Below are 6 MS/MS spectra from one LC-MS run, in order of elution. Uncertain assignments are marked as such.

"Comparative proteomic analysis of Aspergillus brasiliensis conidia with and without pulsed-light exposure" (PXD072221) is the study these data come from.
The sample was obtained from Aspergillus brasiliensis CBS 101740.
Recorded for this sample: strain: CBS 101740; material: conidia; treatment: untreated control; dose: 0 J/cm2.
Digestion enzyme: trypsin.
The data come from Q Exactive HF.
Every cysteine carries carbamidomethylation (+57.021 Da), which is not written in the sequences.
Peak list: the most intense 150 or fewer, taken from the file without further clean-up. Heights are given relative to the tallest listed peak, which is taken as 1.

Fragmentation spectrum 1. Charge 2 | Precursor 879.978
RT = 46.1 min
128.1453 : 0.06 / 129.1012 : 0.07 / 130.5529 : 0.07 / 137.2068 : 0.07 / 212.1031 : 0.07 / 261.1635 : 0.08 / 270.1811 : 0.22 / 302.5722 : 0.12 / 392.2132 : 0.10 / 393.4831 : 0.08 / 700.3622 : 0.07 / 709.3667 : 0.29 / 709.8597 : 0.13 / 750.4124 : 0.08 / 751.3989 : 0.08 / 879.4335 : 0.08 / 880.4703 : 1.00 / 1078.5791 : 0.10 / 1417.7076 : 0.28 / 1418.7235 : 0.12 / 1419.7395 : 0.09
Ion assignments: 392.2132 -> y4; 750.4124 -> y8; 1078.5791 -> y11; 1417.7076 -> y15; 709.3667 -> y15++; 270.1811 -> b3; 700.3622 -> y15-H2O++; 129.1012 -> a2; 212.1031 -> int. PN
Shortlist: {"VGIAPNGAQTVASSISASK at M+1": "90%"}

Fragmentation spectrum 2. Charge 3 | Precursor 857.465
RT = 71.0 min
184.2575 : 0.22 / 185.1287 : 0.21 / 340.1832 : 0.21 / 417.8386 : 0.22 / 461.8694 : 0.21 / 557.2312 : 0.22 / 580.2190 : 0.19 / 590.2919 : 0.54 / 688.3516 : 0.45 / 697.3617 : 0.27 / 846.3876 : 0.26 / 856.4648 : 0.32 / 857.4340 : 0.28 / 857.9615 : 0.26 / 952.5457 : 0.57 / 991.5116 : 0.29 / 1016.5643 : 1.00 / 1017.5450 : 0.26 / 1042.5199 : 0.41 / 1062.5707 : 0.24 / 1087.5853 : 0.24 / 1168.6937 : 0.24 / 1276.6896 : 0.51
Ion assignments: 1062.5707 -> y10; 1276.6896 -> y12; 846.3876 -> b8; 1042.5199 -> b10; 590.2919 -> b11++; 697.3617 -> b13++; 688.3516 -> b13-H2O++
Shortlist: {"ASLSTDRDPVHITIAETISATLTR at M+2": "90%"}

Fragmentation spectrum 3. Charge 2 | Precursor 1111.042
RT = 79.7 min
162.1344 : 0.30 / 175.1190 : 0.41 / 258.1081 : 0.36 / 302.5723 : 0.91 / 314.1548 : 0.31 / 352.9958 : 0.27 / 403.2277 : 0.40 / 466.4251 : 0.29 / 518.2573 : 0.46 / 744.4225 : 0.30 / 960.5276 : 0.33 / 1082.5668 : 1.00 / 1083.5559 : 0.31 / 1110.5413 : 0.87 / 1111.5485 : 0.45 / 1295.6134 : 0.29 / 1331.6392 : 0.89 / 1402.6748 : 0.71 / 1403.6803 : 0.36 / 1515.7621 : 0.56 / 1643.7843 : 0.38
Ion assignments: 175.1190 -> y1; 403.2277 -> y3; 518.2573 -> y4; 744.4225 -> y6; 1331.6392 -> y12; 1402.6748 -> y13; 1515.7621 -> y14; 258.1081 -> b3; 1110.5413 -> prec++; 1403.6803 -> y13 isotope
Shortlist: {"GAEFATQLANEESGALIDLDR at M+1": "90%"}

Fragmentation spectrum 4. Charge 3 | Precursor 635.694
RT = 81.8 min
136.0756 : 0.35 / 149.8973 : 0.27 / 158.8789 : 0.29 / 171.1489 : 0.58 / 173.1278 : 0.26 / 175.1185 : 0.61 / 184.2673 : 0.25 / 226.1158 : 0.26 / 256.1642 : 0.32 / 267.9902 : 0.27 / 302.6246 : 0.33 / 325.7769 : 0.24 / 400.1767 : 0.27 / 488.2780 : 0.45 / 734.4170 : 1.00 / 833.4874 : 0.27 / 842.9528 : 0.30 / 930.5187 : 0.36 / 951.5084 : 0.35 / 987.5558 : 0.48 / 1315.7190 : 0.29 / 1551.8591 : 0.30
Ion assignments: 175.1185 -> y1; 488.2780 -> y4; 734.4170 -> y6; 833.4874 -> y7; 930.5187 -> y8; 987.5558 -> y9; 1315.7190 -> y12; 256.1642 -> b3; 171.1489 -> a2; 136.0756 -> imm. Y
Shortlist: {"VVGVAYQSLGPVFVEALR at M+1": "90%"}

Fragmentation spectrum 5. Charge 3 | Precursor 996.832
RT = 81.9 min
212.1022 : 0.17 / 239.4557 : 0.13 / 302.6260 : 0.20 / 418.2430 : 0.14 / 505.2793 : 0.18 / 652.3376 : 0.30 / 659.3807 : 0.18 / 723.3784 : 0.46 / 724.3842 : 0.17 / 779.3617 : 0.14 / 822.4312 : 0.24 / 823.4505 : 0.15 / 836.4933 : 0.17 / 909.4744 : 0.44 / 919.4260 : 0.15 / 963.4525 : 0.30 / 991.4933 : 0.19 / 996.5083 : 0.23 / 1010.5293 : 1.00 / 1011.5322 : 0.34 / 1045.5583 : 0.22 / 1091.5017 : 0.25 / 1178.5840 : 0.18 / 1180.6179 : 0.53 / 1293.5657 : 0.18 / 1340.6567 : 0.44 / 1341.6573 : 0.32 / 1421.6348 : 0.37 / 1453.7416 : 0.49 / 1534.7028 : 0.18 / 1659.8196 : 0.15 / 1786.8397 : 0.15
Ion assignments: 418.2430 -> y4; 505.2793 -> y5; 652.3376 -> y6; 723.3784 -> y7; 822.4312 -> y8; 909.4744 -> y9; 1010.5293 -> y10; 1180.6179 -> y12; 1340.6567 -> y13; 1453.7416 -> y14; 963.4525 -> b8; 1091.5017 -> b9; 1293.5657 -> b11; 1421.6348 -> b12; 1534.7028 -> b13; 724.3842 -> y7 isotope; 1011.5322 -> y10 isotope; 1341.6573 -> y13 isotope
Shortlist: {"ADRELNTYQSDQILCGITSVAFSVSGR at M+1": "90%"}

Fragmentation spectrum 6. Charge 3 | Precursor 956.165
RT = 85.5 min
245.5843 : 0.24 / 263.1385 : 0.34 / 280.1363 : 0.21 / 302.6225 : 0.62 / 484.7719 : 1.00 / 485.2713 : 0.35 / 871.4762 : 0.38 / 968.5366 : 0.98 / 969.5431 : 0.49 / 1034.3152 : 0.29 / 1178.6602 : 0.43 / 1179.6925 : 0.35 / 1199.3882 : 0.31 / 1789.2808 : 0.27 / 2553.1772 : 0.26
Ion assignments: 871.4762 -> y9; 968.5366 -> y10; 484.7719 -> y10++; 1178.6602 -> y12; 263.1385 -> b2; 485.2713 -> y10++ isotope; 969.5431 -> y10 isotope
Shortlist: {"VYFYYSLFYEQIAPLPPSPAATVTK at M+1": "60%", "none of these": "40%"}